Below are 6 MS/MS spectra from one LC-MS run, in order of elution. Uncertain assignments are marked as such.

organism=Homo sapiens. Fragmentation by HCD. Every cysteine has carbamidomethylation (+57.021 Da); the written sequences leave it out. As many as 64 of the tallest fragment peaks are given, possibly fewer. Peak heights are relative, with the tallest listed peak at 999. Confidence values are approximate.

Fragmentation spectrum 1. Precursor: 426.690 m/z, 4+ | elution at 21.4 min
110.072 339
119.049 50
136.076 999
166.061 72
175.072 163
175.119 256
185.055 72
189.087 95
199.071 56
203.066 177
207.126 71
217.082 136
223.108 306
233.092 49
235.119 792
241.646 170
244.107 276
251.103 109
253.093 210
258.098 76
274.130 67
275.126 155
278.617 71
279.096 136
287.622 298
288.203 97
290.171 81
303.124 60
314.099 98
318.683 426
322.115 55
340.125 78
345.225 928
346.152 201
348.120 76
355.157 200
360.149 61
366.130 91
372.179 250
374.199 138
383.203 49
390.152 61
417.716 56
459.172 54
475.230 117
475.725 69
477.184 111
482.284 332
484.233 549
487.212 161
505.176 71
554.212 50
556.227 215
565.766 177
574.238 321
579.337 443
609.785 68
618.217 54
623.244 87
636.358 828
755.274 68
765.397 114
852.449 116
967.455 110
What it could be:
#1 PHHDSYDSEGPHGLR, probability 90%
Modifications: none | Theoretical neutral mass: 1702.7448 Da | Share of listed intensity explained: 88% | Cleavages seen: 12 of 14 | Order taken from the database: P1-H2, D7-S8
What each peak is: 110.072 = Imm-H | 136.076 = Imm-Y | 175.072 = int(DS-CO) | 175.119 = y1 | 185.055 = int(DS-H2O) | 189.087 = int(SE-CO) | 199.071 = int(SE-H2O) | 203.066 = int(DS) | 207.126 = a2 | 217.082 = int(SE) | 223.108 = int(SY-CO) | 233.092 = int(SY-H2O) | 235.119 = b2 | 241.646 = y4^2 | 244.107 = b4^2 | 251.103 = int(SY) | 253.093 = int(HD) | 275.126 = int(HH) | 278.617 = b5-H2O^2 | 279.096 = int(YD) | 287.622 = b5^2 | 288.203 = y2 | 290.171 = y5^2 | 318.683 = y6^2 | 322.115 = int(HDS-H2O) | 340.125 = int(HDS) | 345.225 = y3 | 348.120 = int(DSY-H2O) | 360.149 = b6-H2O^2 | 366.130 = int(DSY) | 372.179 = b3 | 374.199 = y7-H2O^2 | 383.203 = y7^2 | 390.152 = int(HHD) | 417.716 = y8-H2O^2 | 475.230 = y9-H2O^2 | 475.725 = y9-NH3^2 | 477.184 = int(HHDS) | 482.284 = y4 | 484.233 = y9^2 | 554.212 = b10-H2O^2 | 556.227 = b5-H2O | 565.766 = y10^2 | 574.238 = b5 | 579.337 = y5 | 636.358 = y6 | 765.397 = y7 | 967.455 = y9

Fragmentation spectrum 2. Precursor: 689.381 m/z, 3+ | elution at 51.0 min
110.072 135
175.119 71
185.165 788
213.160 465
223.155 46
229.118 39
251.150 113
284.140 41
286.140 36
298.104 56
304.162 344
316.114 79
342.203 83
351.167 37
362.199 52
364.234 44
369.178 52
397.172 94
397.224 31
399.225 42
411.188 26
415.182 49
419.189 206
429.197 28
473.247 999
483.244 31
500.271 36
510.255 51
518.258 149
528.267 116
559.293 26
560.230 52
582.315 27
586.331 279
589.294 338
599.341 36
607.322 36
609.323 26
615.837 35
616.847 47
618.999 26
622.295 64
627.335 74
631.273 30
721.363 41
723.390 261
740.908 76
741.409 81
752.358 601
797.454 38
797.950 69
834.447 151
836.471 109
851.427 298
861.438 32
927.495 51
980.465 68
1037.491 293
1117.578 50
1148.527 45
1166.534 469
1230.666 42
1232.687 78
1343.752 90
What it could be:
#1 VIAGEHNIPWLLHLPGSGR, probability 99%
Modifications: none | Theoretical neutral mass: 2065.1221 Da | Share of listed intensity explained: 56% | Cleavages seen: 10 of 18 | Order taken from the database: V1-I2, A3-H6, P9-W10, P15-G18
What each peak is: 110.072 = Imm-H | 175.119 = y1 | 185.165 = a2 | 213.160 = b2 | 223.155 = int(LH-CO) | 251.150 = int(LH) | 284.140 = int(PW) | 304.162 = b6^2 | 362.199 = y7^2 | 364.234 = int(LLH) | 397.224 = int(IPW) | 473.247 = y5 | 559.293 = b10^2 | 586.331 = y6 | 607.322 = b6 | 615.837 = b11^2 | 616.847 = y11^2 | 721.363 = b7 | 723.390 = y7 | 740.908 = b13^2 | 741.409 = b13^2 iso1 | 797.454 = b14^2 | 797.950 = b14^2 iso1 | 834.447 = b8 | 836.471 = y8 | 927.495 = y17^2 | 1117.578 = b10 | 1230.666 = b11 | 1232.687 = y11 | 1343.752 = b12
Probable second peptide in the scan: LVEGEVYAVDER [z=2] - 342.203 = b3 | 399.225 = b4 | 419.189 = y3 | 518.258 = y4 | 528.267 = b5 | 589.294 = y5 | 627.335 = b6 | 752.358 = y6 | 851.427 = y7 | 861.438 = b8 | 980.465 = y8 | 1037.491 = y9 | 1166.534 = y10

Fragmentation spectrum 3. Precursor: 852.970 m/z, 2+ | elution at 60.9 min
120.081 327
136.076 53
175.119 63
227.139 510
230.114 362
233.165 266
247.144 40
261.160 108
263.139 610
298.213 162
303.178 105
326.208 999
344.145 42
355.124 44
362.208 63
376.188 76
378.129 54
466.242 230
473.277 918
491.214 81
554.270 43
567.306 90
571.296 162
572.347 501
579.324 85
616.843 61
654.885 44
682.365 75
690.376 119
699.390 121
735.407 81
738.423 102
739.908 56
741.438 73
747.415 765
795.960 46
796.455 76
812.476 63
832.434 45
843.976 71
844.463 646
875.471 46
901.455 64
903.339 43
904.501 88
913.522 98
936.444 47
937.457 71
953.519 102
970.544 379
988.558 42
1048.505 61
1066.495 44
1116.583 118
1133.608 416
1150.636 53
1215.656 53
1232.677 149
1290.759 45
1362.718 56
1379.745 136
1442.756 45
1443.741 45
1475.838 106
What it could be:
#1 [+42.0106]-ALVFVYGTLKRGQPN, probability 90%
Modifications: acetylation on the N-terminus | Theoretical neutral mass: 1703.9359 Da | Share of listed intensity explained: 74% | Cleavages seen: 12 of 14 | Order taken from the database: G12-Q13, P14-N15
What each peak is: 120.081 = Imm-F | 136.076 = Imm-Y | 227.139 = b2 | 230.114 = y2 | 247.144 = int(VF) | 263.139 = int(VY) | 298.213 = a3 | 326.208 = b3 | 473.277 = b4 | 554.270 = y5-NH3 | 567.306 = y10^2 | 571.296 = y5 | 572.347 = b5 | 616.843 = y11^2 | 682.365 = y6-NH3 | 690.376 = y12^2 | 699.390 = y6 | 735.407 = b6 | 738.423 = b13^2 | 739.908 = y13^2 | 796.455 = y14^2 | 812.476 = y7 | 843.976 = prec-H2O^2 | 844.463 = prec-NH3^2 | 875.471 = b8-H2O | 913.522 = y8 | 953.519 = y9-NH3 | 970.544 = y9 | 988.558 = b9-H2O | 1116.583 = y10-NH3 | 1133.608 = y10 | 1215.656 = y11-NH3 | 1232.677 = y11 | 1290.759 = b11 | 1362.718 = y12-NH3 | 1379.745 = y12 | 1475.838 = b13

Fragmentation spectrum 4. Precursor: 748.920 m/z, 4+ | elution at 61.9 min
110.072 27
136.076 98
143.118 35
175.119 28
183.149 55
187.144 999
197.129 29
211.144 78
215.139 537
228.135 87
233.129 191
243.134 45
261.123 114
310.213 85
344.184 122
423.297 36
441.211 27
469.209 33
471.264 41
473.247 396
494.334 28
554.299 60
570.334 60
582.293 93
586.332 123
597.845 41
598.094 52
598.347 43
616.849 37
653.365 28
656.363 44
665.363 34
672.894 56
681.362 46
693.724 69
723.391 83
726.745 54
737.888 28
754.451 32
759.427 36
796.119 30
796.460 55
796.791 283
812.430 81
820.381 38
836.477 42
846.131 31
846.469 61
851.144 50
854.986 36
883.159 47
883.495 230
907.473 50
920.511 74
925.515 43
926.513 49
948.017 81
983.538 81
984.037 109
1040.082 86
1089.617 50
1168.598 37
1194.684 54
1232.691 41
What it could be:
#1 TLEPYPLVIAGEHNIPWLLHLPGSGRL, probability 60%
#2 something else, probability 40%
What each peak is: 110.072 = Imm-H | 136.076 = Imm-Y | 183.149 = int(PL-CO) | 187.144 = a2 | 197.129 = b2-H2O | 211.144 = int(PL) | 215.139 = b2 | 228.135 = int(NI) | 233.129 = int(PY-CO) | 243.134 = int(LE) | 261.123 = int(PY) | 310.213 = int(PLV) | 344.184 = b3 | 423.297 = int(PLVI) | 471.264 = y5-H2O | 494.334 = int(PLVIA) | 570.334 = int(PYPLV) | 586.332 = y6 | 656.363 = y18^3 | 836.477 = y8 | 846.469 = y15-H2O^2 | 883.495 = b24^3 | 984.037 = y18^2

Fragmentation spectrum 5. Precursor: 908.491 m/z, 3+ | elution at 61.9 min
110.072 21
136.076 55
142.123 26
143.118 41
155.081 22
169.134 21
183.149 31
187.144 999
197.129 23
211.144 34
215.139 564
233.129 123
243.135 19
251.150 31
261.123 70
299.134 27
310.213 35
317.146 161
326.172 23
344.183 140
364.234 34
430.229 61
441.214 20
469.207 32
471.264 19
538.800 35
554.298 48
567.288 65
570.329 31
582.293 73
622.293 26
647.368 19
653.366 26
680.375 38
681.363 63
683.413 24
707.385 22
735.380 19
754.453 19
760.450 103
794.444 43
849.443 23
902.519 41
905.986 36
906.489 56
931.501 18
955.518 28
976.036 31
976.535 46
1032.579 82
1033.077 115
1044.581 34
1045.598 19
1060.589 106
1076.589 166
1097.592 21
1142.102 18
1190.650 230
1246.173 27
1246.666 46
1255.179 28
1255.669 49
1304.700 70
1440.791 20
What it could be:
#1 TLEPYPLVIAGEHNIPWLLHLPGSG, probability 99%
Modifications: none | Theoretical neutral mass: 2722.4483 Da | Share of listed intensity explained: 78% | Cleavages seen: 12 of 24 | Order taken from the database: T1-L2, P4-Y5, P6-L7, A10-E12, H13-I15, P16-L18, P22-G25
What each peak is: 110.072 = Imm-H | 136.076 = Imm-Y | 155.081 = int(PG) | 183.149 = int(PL-CO) | 187.144 = a2 | 197.129 = b2-H2O | 211.144 = int(PL) | 215.139 = b2 | 233.129 = int(PY-CO) | 243.135 = int(LE) | 251.150 = int(LH) | 261.123 = int(PY) | 299.134 = y4-H2O | 310.213 = int(PLV) | 317.146 = y4 | 326.172 = b3-H2O | 344.183 = b3 | 364.234 = int(LLH) | 430.229 = y5 | 471.264 = int(PYPL) | 538.800 = y10^2 | 567.288 = y6 | 570.329 = int(PYPLV) | 647.368 = int(PWLLH) | 680.375 = y7 | 683.413 = int(PYPLVI) | 760.450 = int(PWLLHL) | 849.443 = y16^2 | 905.986 = y17^2 | 906.489 = y17^2 iso1 | 955.518 = y18^2 | 1060.589 = y20^2 | 1076.589 = y10 | 1190.650 = y22^2 | 1246.173 = y23-H2O^2 | 1246.666 = y23-NH3^2 | 1255.179 = y23^2 | 1440.791 = y13

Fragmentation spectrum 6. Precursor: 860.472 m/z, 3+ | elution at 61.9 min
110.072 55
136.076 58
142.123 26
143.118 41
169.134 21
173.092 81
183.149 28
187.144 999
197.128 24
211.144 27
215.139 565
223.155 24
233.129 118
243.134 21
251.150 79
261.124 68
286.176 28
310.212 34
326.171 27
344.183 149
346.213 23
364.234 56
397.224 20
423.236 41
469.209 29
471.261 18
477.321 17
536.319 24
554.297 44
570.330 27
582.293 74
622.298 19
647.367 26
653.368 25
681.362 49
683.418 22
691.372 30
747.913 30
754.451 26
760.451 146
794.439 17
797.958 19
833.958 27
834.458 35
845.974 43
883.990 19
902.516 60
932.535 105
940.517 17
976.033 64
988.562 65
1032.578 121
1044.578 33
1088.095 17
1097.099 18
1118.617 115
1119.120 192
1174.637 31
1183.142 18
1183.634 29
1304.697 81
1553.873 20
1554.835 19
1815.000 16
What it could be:
#1 TLEPYPLVIAGEHNIPWLLHLPG, probability 90%
Modifications: none | Theoretical neutral mass: 2578.3948 Da | Share of listed intensity explained: 77% | Cleavages seen: 9 of 22 | Order taken from the database: T1-L2, P4-Y5, P6-V8, I9-I15, P16-L18, P22-G23
What each peak is: 110.072 = Imm-H | 136.076 = Imm-Y | 173.092 = y2 | 183.149 = int(PL-CO) | 187.144 = a2 | 197.128 = b2-H2O | 211.144 = int(PL) | 215.139 = b2 | 223.155 = int(LH-CO) | 233.129 = int(PY-CO) | 243.134 = int(LE) | 251.150 = int(LH) | 261.124 = int(PY) | 286.176 = y3 | 310.212 = int(PLV) | 326.171 = b3-H2O | 344.183 = b3 | 364.234 = int(LLH) | 397.224 = int(IPW) | 423.236 = y4 | 471.261 = int(PYPL) | 477.321 = int(LLHL) | 536.319 = y5 | 570.330 = int(PYPLV) | 647.367 = int(PWLLH) | 683.418 = int(PYPLVI) | 760.451 = int(PWLLHL) | 833.958 = y15^2 | 834.458 = y15^2 iso1 | 932.535 = y8 | 988.562 = y18^2 | 1118.617 = y20^2 | 1119.120 = y20^2 iso1 | 1174.637 = y21-NH3^2 | 1183.142 = y21^2 | 1183.634 = y21^2 iso1